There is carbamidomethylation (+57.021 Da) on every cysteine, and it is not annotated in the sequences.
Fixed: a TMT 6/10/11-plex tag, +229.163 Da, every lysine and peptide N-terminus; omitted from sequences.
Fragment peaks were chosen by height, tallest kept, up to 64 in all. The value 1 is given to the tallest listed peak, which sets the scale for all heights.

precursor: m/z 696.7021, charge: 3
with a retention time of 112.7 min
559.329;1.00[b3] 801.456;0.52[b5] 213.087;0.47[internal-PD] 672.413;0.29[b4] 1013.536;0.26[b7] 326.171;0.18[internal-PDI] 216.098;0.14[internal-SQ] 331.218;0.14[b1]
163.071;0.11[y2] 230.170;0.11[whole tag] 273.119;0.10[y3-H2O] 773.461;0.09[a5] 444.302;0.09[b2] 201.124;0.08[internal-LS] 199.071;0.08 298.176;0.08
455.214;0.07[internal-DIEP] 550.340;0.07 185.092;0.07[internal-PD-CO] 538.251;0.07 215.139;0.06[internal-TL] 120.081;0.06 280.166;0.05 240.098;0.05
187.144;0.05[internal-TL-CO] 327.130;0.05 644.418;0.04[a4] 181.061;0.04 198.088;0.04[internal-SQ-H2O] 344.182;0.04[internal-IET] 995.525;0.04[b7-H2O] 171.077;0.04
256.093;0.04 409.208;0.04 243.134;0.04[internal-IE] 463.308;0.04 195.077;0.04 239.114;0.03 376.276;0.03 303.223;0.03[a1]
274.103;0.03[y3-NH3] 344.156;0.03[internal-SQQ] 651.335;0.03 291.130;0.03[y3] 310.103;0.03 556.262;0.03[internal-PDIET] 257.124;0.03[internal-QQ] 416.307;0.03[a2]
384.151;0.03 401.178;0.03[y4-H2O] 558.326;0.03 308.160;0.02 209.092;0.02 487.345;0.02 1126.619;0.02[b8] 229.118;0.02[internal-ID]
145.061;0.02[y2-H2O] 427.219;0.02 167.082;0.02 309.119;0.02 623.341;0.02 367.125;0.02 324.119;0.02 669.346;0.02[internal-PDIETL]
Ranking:
1. TIDIEPDIETLLSQQSG (0.99)
Elemental formula: C87[13C]4H151N20[15N]O34 | Monoisotopic mass: 2087.0837 Da | Explained intensity: 80% | Bond coverage: 9 of 16 | Protein match: Glutathione peroxidase 1 (Gpx1, P11352) | Specificity: one end was not made by the enzyme

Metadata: The sample under study is from Mus musculus. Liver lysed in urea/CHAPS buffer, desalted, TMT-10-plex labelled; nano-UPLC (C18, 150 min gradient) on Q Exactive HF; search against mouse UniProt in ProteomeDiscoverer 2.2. Recorded for this sample: material: liver. Digestion enzyme: trypsin. Mass spectrometer used: Q Exactive HF.